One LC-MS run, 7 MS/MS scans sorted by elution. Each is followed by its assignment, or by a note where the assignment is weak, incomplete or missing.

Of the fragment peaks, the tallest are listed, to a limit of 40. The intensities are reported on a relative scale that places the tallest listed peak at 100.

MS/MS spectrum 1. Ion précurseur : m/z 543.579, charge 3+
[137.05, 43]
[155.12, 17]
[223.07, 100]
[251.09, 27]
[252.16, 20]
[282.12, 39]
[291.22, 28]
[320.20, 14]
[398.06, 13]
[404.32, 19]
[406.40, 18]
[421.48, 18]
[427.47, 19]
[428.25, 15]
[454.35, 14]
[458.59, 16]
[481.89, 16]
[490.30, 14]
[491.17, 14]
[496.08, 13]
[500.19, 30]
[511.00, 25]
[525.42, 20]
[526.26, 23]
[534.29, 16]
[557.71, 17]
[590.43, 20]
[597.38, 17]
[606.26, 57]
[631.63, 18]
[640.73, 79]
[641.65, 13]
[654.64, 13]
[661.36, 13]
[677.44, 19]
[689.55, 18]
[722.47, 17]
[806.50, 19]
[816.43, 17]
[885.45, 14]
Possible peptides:
1. MWTPGGPPGSAGWD[+57.0215]R | very low, 35%
2. SVEHVSPDTADAESGK | very low, 5%
3. something unlisted | low, 60%
Another sequence also explains some of the peaks.
Precursor neutral mass: 1627.715 Da
Fragment assignments for the first candidate:
- y_9^2, 500.19
- y_11^2, 557.71
- y_4, 590.43
- y_12^2, 606.26
- y_5, 661.36

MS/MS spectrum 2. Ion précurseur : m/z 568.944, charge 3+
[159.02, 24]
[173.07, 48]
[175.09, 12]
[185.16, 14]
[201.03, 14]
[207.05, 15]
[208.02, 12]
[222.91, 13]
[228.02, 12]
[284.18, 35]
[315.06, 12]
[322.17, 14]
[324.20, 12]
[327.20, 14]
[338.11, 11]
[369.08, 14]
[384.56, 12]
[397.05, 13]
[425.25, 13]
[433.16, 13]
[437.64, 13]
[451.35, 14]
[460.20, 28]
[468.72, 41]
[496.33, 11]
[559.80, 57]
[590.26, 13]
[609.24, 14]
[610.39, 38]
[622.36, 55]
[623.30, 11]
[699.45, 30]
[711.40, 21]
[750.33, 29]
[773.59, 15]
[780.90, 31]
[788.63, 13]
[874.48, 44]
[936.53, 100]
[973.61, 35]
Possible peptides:
1. GSYSLSHVYTPNDVR[+10.0083] | high, 99%
Matched intensity: 29%; Precursor neutral mass: 1703.810 Da
Fragment assignments:
- y_1, 185.16
- y_2, 284.18
- y_7^2 or y_11^3, 437.64
- y_4-NH3, 496.33
- y_5, 610.39
- y_12^2, 699.45
- y_6, 711.40
- y_13^2, 780.90
- y_7, 874.48
- y_8, 973.61

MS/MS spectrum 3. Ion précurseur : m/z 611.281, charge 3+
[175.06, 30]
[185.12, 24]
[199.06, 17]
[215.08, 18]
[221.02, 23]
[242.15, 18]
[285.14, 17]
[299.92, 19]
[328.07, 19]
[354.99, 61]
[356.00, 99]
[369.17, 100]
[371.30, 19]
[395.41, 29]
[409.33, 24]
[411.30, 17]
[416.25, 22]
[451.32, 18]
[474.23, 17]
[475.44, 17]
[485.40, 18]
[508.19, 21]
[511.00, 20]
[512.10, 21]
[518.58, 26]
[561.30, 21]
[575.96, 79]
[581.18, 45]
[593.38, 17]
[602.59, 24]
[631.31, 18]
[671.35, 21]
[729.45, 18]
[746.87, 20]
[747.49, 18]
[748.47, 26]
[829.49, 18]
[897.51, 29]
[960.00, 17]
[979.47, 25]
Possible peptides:
1. SSPC[+57.0215]IHYFTGTPDPSR[+10.0083] | very low, 25%
2. something unlisted | medium, 75%
Precursor neutral mass: 1830.821 Da
Fragment assignments:
- b_2, 175.06
- y_1, 185.12
- y_3, 369.17
- y_9-H2O^2, 485.40
- y_10^2 or b_10^2, 575.96
- y_5, 581.18
- y_14^2, 829.49

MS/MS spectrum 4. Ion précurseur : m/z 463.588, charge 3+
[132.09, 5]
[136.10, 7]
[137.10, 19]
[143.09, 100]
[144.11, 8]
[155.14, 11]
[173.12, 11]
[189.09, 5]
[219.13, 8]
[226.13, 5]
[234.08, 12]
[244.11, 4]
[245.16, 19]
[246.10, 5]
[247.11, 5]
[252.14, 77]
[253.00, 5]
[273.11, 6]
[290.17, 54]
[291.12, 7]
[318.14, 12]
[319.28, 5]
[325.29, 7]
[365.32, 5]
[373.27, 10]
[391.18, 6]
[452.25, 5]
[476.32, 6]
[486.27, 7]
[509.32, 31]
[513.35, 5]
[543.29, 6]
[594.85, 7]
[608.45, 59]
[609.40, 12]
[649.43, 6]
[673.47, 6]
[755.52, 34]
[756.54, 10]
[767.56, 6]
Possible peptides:
1. SLYSEK[+8.0142]EVFIR[+10.0083] | very low, 35%
2. something unlisted | medium, 65%
Precursor neutral mass: 1387.742 Da
Fragment assignments:
- immonium Y, 136.10
- a_2, 173.12
- y_8^2, 513.35
- y_9^2, 594.85
- y_5, 673.47

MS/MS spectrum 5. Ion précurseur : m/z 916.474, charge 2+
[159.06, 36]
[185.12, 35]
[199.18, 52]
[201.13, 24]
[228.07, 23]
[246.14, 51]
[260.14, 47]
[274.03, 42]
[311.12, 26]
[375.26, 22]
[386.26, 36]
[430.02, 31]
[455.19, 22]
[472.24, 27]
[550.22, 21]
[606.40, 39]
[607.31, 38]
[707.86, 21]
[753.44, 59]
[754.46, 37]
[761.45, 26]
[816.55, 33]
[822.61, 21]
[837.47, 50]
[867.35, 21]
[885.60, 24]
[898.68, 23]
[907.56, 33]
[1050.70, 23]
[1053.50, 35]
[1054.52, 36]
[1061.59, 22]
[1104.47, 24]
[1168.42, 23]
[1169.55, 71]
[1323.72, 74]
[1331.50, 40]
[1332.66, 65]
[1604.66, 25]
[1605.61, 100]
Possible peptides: unknown
Precursor neutral mass: 1830.933 Da

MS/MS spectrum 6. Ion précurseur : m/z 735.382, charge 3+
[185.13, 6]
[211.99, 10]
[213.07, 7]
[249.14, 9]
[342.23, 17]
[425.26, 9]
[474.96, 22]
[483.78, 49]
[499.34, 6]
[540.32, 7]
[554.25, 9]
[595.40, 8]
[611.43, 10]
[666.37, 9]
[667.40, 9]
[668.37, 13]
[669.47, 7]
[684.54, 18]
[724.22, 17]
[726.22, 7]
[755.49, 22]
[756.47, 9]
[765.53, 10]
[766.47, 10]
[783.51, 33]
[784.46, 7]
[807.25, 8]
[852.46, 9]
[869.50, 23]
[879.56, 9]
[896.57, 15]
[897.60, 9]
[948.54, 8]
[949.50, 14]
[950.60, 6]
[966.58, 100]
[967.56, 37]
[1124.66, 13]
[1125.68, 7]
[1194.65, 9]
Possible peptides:
1. IYNSIYIGSQDALIAHYPR[+10.0083] | medium, 75%
2. something unlisted | very low, 25%
Precursor neutral mass: 2203.124 Da
Fragment assignments:
- y_1, 185.13
- a_2, 249.14
- y_13^2, 726.22
- y_6, 766.47
- y_14^2, 807.25
- y_7, 879.56
- a_8, 896.57

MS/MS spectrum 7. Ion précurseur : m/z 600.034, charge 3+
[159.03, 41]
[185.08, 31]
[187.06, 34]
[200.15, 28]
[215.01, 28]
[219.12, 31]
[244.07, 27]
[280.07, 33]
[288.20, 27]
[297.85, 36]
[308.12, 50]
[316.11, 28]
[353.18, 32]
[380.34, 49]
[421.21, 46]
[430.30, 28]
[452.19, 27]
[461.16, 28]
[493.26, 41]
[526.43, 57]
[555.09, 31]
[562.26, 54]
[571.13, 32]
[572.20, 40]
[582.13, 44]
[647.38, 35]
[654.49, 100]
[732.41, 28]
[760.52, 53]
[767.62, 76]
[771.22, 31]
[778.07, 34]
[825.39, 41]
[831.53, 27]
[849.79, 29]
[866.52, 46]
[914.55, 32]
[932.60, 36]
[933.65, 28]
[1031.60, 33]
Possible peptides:
1. K[+8.0142]GSVPLGLATVLQDLLR[+10.0083] | high, 99%
Matched intensity: 35%; Precursor neutral mass: 1797.080 Da
Fragment assignments:
- y_1, 185.08
- b_4, 380.34
- y_4, 526.43
- b_7, 647.38
- y_5, 654.49
- b_8, 760.52
- y_6, 767.62
- b_9 or y_16^2, 831.53
- y_7, 866.52
- b_10, 932.60
- b_11, 1031.60

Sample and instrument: This sample is of Homo sapiens origin. The sample: strain: HEK293 Flp-In T-REx; material: whole cell lysate; medium: SILAC DMEM high glucose with 10% dialyzed FBS; time: 72 h after siRNA transfection; silac mix: TRABD siRNA versus non-targeting siRNA. Peptides were generated by digestion with trypsin. The instrument was Orbitrap Ascend, and the fragmentation method was HCD. Low-resolution MS/MS; allow 0.5 m/z on fragment masses.